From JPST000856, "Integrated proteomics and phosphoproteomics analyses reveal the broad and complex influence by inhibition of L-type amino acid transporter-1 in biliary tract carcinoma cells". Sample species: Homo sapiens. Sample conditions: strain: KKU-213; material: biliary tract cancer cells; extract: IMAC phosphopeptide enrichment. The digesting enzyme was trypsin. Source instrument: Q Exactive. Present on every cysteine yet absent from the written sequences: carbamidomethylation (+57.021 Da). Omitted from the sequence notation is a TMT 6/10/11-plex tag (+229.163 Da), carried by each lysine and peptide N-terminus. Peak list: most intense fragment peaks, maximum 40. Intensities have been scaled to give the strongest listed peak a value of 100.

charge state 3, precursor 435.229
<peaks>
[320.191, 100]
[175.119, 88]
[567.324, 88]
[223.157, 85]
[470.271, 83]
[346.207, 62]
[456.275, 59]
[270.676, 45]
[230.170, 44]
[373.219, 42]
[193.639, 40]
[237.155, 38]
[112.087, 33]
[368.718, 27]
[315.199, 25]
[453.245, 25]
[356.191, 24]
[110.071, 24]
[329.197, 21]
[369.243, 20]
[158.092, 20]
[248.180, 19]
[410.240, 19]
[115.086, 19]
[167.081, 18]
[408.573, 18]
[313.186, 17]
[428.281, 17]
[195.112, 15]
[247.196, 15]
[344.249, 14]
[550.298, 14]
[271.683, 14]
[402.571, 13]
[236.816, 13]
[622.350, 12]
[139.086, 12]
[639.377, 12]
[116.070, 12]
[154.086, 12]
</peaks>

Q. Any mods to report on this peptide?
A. Yes. Mods: phosphorylation on S4.

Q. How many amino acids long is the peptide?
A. Its length is 9 residues.

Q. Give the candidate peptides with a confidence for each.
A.
- RSPS[+79.9663]PPPTR, probability 98%

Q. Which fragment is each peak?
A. Imm-R-NH3 at 112.09 | y1-NH3 at 158.09 | y1 at 175.12 | b1++ at 193.64 | internal-PP at 195.11 | whole tag at 230.17 | b2++ at 237.16 | b4-H3PO4++ at 320.19 | y3-NH3 at 356.19 | b5-H3PO4++ at 368.72 | y3 at 373.22 | p-H3PO4+++ at 402.57 | y4-NH3 at 453.25 | b2-NH3 at 456.28 | y4 at 470.27 | y5-NH3 at 550.30 | y5 at 567.32 | b4-H3PO4 at 639.38

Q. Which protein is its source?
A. Serine/arginine repetitive matrix protein 1 (SRRM1, Q8IYB3), residues 548 to 556.

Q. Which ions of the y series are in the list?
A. y1, y3, y4 and y5.